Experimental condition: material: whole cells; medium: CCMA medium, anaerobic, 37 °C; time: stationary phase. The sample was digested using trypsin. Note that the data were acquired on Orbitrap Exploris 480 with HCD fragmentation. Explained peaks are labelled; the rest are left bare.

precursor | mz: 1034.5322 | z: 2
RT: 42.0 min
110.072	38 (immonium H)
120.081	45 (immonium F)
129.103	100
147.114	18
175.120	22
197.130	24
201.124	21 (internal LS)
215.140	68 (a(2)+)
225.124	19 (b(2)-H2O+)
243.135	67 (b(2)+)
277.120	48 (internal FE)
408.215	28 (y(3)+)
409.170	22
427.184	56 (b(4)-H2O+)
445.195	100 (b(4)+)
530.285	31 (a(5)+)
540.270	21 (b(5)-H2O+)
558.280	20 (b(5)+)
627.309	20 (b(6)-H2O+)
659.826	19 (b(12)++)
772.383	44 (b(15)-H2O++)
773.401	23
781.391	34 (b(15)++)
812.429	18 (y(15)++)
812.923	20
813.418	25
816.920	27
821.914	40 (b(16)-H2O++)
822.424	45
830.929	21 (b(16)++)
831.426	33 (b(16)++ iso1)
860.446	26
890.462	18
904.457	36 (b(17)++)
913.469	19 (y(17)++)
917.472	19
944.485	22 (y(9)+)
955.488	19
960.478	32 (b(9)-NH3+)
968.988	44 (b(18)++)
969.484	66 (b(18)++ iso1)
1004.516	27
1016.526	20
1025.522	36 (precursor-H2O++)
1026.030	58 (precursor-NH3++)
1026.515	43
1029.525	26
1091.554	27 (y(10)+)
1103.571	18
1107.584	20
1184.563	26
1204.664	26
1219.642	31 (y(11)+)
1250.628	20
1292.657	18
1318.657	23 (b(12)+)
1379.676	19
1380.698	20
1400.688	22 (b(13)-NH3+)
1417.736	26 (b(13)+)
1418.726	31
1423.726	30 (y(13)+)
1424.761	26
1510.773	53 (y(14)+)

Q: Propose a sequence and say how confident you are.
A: ELSDISGFKFGHVGSVFEI
Confidence in the match: high
Other contenders: none